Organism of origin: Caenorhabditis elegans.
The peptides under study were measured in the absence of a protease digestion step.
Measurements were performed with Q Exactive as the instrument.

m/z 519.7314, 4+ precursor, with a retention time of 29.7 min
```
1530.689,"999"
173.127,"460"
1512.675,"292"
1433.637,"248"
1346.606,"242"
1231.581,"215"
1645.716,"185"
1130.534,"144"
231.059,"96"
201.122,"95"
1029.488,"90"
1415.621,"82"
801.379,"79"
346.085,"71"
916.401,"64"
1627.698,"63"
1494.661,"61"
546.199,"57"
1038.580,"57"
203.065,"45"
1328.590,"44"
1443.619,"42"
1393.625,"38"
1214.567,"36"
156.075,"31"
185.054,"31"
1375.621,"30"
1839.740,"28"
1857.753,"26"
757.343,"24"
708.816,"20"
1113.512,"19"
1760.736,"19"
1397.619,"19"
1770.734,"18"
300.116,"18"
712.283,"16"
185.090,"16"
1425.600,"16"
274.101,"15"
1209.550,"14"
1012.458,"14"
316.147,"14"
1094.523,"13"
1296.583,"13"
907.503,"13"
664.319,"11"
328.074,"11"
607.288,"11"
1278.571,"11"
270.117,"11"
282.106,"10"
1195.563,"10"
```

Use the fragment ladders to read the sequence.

The precursor ion at m/z 519.7314 carries charge 4+, so its neutral mass is 2074.896 Da.

The y series is read from the C-terminus and starts from water plus a proton (19.018):
y1 156.075: +137.057 = H
y2 270.117: +114.042 = N
y 664.319: +394.202 = an unassigned stretch
y 801.379: +137.060 = H
y 916.401: +115.022 = D
y 1029.488: +113.087 = L/I
y 1130.534: +101.046 = T
y 1231.581: +101.047 = T
y 1346.606: +115.025 = D
y 1433.637: +87.031 = S
y 1530.689: +97.052 = P
y 1645.716: +115.027 = D
y 1760.736: +115.020 = D
Intact peptide (MH+) less the final y ion: 315.17 = an unassigned stretch

From a start of one proton (1.007), the b ions read from the N-terminal end:
b2 201.122: +200.115 = a gap that fits L/I + S, or T + V (order open)
b3 316.147: +115.025 = D
b5 546.199: +230.052 = perhaps D + D

These steps get as far as <200.115>DDDPSDTTLDH<394.202>NH, leaving the gaps open. Read L as L or I.

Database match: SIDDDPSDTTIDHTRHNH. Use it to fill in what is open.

- SI: calculated 200.116, observed 200.115
- TRH: calculated 394.208, observed 394.202
Its calculated mass is 2074.894 Da, and the precursor gives 2074.896.

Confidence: firm
Peak labels:
156.075 → y1
173.127 → a2
185.054 → internal SD-H2O
185.090 → internal PS
201.122 → b2
203.065 → internal SD
231.059 → internal DD
270.117 → y2
282.106 → internal DPS-H2O
300.116 → internal DPS
316.147 → b3
346.085 → internal DDD
546.199 → b5
607.288 → y10-H2O++
664.319 → y5
708.816 → y12-NH3++
801.379 → y6
916.401 → y7
1012.458 → y8-NH3
1029.488 → y8
1113.512 → y9-NH3
1130.534 → y9
1231.581 → y10
1328.590 → y11-H2O
1346.606 → y11
1415.621 → y12-H2O
1433.637 → y12
1512.675 → y13-H2O
1530.689 → y13
1627.698 → y14-H2O
1645.716 → y14
1760.736 → y15
1857.753 → y16-H2O